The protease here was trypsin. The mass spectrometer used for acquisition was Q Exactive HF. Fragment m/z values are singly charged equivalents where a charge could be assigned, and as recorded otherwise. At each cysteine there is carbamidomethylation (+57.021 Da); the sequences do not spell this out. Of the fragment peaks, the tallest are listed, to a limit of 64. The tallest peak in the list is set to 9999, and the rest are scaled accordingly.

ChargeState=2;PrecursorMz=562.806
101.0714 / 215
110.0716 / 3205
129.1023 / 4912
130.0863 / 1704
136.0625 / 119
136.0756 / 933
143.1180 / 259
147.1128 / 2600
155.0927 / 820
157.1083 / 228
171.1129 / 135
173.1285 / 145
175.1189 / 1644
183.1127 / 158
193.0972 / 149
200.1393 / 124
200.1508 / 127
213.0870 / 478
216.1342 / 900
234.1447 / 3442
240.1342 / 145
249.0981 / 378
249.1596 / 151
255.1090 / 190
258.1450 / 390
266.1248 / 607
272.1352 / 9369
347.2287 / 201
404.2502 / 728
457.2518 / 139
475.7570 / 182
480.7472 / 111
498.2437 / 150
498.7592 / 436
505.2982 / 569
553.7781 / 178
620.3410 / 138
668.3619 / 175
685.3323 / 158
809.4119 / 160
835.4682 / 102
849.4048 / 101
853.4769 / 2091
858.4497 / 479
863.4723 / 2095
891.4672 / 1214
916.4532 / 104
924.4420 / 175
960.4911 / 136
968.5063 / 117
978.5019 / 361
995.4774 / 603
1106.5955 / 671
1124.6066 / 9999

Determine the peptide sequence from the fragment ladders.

With a charge of 2+, the precursor at m/z 562.806 amounts to 1123.597 Da as a neutral molecule.

y series, reading in from the C-terminus, initial value water plus a proton (19.018):
y1 147.1128: +128.0950 = K
y2 234.1447: +87.0319 = S
y3 347.2287: +113.0840 = L/I
y4 404.2502: +57.0215 = G
y5 505.2982: +101.0480 = T
y6 668.3619: +163.0637 = Y
y8 853.4769: +185.1150 = a gap (could be G + K, in either order)
y9 968.5063: +115.0294 = maybe D
Last y -> MH+ (whole peptide): 156.10 = R

The b series goes from the N-terminus, and its starting value is a proton (1.007):
b2 272.1352: +271.1279 = a gap (could be D + R, in either order)
b4 457.2518: +185.1166 = a gap (could be G + K, in either order)
b? 891.4672: +434.2154 = an open gap
b? 978.5019: +87.0347 = S
How far from the last b ion to MH+ minus water? 128.09 = K

Together the steps give R[gap 115.0294][gap 185.1166]YTGLSK, with each open stretch written as its mass. Read L as L or I.

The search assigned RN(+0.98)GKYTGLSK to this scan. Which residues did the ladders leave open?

Gap 115.0294 -> N(+0.98) (115.027)
Gap 185.1166 -> GK (185.116)
Total: 1123.599 Da calculated, 1123.597 Da from the precursor.

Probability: 99%
Labelled peaks: y1-H2O (129.1023) | y1-NH3 (130.0863) | immonium Y (136.0756) | internal GL-CO (143.1180) | y1 (147.1128) | internal GL (171.1129) | y2-H2O (216.1342) | y2 (234.1447) | internal GLS-H2O (240.1342) | b2-NH3 (255.1090) | internal GLS (258.1450) | b2 (272.1352) | y3 (347.2287) | y4 (404.2502) | b4 (457.2518) | b9-H2O++ (480.7472) | y5 (505.2982) | y6 (668.3619) | y8-H2O (835.4682) | y8 (853.4769) | a8 (863.4723) | b8 (891.4672) | b9-H2O (960.4911) | y9 (968.5063) | b9 (978.5019) | precursor (1124.6066)